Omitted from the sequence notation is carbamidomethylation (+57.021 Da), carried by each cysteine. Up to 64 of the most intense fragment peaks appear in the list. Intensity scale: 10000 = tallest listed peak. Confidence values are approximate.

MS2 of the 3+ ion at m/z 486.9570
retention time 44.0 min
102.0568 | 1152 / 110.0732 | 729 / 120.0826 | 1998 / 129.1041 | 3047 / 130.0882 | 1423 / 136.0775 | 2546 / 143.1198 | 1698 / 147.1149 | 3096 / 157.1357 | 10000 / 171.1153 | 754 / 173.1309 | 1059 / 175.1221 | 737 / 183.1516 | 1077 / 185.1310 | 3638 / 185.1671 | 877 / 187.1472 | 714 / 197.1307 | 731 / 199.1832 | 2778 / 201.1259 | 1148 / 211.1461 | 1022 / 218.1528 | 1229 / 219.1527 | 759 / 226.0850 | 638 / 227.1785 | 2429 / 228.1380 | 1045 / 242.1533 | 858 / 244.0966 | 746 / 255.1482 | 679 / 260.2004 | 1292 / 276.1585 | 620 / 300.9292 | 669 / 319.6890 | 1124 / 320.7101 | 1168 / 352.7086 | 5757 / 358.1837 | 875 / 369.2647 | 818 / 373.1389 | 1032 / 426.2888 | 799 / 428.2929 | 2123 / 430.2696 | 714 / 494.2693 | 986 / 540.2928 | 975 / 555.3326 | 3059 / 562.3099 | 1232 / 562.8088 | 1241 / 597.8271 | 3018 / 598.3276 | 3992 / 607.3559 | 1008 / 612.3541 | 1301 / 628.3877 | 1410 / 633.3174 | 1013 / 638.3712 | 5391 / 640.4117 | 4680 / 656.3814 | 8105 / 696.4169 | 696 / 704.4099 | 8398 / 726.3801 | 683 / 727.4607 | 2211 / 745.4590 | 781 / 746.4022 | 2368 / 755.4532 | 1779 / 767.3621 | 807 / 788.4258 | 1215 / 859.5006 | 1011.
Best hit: RVLGETVPLM(+15.99)SLK
Estimated confidence: 0.99
Alternative assignments: none in contention
Mods: oxidation on M10 | Monoisotopic mass: 1457.8276 Da | Precursor error: +14.8 ppm | Bond coverage: 9 of 12 | Taxon: Carnobacterium divergens | Neutral mass: 1457.849 Da | Residues whose order the peaks leave open: R1-L3, M10-S11
What each peak is:
102.0568 | 1152 = immonium E / 110.0732 | 729 = ? / 120.0826 | 1998 = b2-NH3²⁺ / 129.1041 | 3047 = y1-H2O / 130.0882 | 1423 = y1-NH3 / 136.0775 | 2546 = ? / 143.1198 | 1698 = ? / 147.1149 | 3096 = y1 / 157.1357 | 10000 = ? / 171.1153 | 754 = ? / 173.1309 | 1059 = ? / 175.1221 | 737 = ? / 183.1516 | 1077 = ? / 185.1310 | 3638 = ? / 185.1671 | 877 = ? / 187.1472 | 714 = ? / 197.1307 | 731 = ? / 199.1832 | 2778 = ? / 201.1259 | 1148 = ? / 211.1461 | 1022 = ? / 218.1528 | 1229 = ? / 219.1527 | 759 = ? / 226.0850 | 638 = ? / 227.1785 | 2429 = ? / 228.1380 | 1045 = ? / 242.1533 | 858 = ? / 244.0966 | 746 = ? / 255.1482 | 679 = ? / 260.2004 | 1292 = y2 / 276.1585 | 620 = ? / 300.9292 | 669 = ? / 319.6890 | 1124 = b6-H2O²⁺ / 320.7101 | 1168 = y6-CH4SO²⁺ / 352.7086 | 5757 = y6²⁺ / 358.1837 | 875 = PLM(+15.99) internal / 369.2647 | 818 = b3 / 373.1389 | 1032 = ? / 426.2888 | 799 = b4 / 428.2929 | 2123 = ? / 430.2696 | 714 = y4-CH4SO / 494.2693 | 986 = y4 / 540.2928 | 975 = ? / 555.3326 | 3059 = b5 / 562.3099 | 1232 = ? / 562.8088 | 1241 = ? / 597.8271 | 3018 = ? / 598.3276 | 3992 = ? / 607.3559 | 1008 = y5 / 612.3541 | 1301 = ? / 628.3877 | 1410 = a6 / 633.3174 | 1013 = ? / 638.3712 | 5391 = b6-H2O / 640.4117 | 4680 = y6-CH4SO / 656.3814 | 8105 = b6 / 696.4169 | 696 = ? / 704.4099 | 8398 = y6 / 726.3801 | 683 = ? / 727.4607 | 2211 = a7 / 745.4590 | 781 = ? / 746.4022 | 2368 = ? / 755.4532 | 1779 = b7 / 767.3621 | 807 = ? / 788.4258 | 1215 = ? / 859.5006 | 1011 = ?.

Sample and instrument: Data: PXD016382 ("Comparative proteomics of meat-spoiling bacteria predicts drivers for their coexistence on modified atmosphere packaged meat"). Sample conditions: material: bacterial cells; medium: meat simulation medium; time: exponential growth phase. Digestion: trypsin. The instrument in this experiment was Q Exactive HF-X; ions were fragmented by HCD.